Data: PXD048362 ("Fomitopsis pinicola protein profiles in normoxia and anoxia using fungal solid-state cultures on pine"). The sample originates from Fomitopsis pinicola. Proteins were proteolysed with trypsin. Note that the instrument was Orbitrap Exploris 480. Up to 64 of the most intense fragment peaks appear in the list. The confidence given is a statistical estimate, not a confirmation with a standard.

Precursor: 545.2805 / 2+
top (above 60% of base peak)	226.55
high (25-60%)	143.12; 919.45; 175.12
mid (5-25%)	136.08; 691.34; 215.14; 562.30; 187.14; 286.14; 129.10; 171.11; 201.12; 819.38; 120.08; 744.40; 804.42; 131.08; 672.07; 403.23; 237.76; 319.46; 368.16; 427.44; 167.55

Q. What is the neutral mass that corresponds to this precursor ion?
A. Take the m/z, subtract 1.00728, multiply what remains by 2, and you get 1088.546 Da.

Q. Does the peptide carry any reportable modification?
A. Negative.

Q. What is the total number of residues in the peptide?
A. Residue count: 11.

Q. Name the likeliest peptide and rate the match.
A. AVDLESAASAR
Match confidence: very strong

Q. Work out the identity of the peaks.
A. a2+ = 143.12, b2+ = 171.11, y1+ = 175.12, b3+ = 286.14, y6+ = 562.30, y7+ = 691.34, y8+ = 804.42, y9+ = 919.45

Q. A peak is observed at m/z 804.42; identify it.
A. It is y8+ at m/z 804.42: the last 8 residues (LESAASAR), charge 1+.

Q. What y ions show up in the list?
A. y1, y6, y7, y8 and y9.

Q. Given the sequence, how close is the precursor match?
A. m/z calculated: 545.2804. Resulting error: +0.2 ppm.

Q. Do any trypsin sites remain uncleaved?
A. No.